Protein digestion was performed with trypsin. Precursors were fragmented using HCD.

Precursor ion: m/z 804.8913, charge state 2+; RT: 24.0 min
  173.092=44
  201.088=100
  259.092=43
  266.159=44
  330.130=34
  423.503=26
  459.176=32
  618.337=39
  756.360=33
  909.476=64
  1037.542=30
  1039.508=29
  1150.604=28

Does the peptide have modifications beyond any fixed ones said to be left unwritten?
Negative.

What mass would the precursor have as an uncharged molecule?
Subtract 1.00728 from the m/z and multiply the result by 2: 1607.768 Da.

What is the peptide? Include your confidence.
AEEELQYQTEQIK
Confidence: 99%

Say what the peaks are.
201.088  b2
909.476  y7
173.092  a2
259.092  int EE
618.337  y5
330.130  b3
459.176  b4
1037.542  y8
1150.604  y9